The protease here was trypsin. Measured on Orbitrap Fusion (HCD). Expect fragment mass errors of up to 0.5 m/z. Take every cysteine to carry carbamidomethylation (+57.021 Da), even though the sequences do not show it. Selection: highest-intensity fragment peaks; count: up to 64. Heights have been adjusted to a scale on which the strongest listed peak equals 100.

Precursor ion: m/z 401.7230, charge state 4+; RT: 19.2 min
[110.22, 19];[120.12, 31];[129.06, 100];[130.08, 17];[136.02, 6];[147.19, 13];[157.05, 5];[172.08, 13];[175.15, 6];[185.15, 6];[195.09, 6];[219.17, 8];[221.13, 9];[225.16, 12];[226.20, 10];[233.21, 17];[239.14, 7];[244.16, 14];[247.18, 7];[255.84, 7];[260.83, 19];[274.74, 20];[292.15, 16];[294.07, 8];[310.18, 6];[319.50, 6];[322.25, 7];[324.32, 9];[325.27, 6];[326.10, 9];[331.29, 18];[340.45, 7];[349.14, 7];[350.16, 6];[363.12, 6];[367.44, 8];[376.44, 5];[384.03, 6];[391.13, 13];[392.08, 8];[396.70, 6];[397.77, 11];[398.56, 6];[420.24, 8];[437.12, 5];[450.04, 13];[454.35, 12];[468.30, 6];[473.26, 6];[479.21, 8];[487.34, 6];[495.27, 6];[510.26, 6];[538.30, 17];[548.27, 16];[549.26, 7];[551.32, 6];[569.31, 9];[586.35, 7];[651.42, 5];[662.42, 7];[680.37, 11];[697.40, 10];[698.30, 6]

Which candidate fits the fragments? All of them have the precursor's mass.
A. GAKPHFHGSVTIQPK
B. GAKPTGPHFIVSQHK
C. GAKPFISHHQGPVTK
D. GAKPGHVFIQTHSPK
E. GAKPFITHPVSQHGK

Choose D, GAKPGHVFIQTHSPK. b and y ions with a match: 11 for A, 5 for B, 9 for C, 20 for D and 9 for E.

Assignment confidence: 99%
Peak assignments: 147.19 (y1), 244.16 (y2), 331.29 (y3), 468.30 (y4), 569.31 (y5), 697.40 (y6), 450.04 (y12^3+), 548.27 (b6), 274.74 (b6^2+), 324.32 (b7^2+), 397.77 (b8^2+), 551.32 (y5-H2O), 680.37 (y6-NH3), 239.14 (b3-H2O), 129.06 (b2 or y1-H2O), 454.35 (b9^2+ or b13^3+), 110.22 (Imm-H), 120.12 (Imm-F), 549.26 (b6 iso1), 698.30 (y6 iso1)